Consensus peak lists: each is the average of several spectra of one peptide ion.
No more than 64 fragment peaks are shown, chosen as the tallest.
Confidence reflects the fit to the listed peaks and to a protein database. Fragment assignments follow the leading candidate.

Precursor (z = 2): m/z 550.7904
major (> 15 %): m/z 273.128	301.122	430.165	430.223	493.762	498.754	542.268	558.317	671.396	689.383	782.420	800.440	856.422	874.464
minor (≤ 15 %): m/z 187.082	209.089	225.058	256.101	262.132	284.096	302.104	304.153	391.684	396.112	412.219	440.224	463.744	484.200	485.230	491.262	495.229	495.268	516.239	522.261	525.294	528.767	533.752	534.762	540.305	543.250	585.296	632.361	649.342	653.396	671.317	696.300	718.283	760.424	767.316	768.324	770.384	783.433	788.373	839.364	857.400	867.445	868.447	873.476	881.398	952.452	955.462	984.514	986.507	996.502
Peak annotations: [(262.13, "y2"), (430.22, "y4"), (558.32, "y5"), (671.40, "y6"), (800.44, "y7"), (986.51, "y8"), (493.76, "y8²⁺"), (301.12, "b2"), (430.17, "b3"), (543.25, "b4"), (412.22, "y4-H2O"), (540.31, "y5-H2O"), (653.40, "y6-H2O"), (782.42, "y7-H2O"), (284.10, "b2-NH3"), (273.13, "a2"), (542.27, "parent-NH3²⁺"), (783.43, "y7-H2O 13C")]
Assignment: NWELKPADK (99%)
PTMs: none
Share of listed intensity explained: 56%
Backbone bonds with an ion: 6 of 8
Stretches of unproven order: P6-A7, D8-K9

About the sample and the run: The material is from Zea mays. Ions fragmented via CID.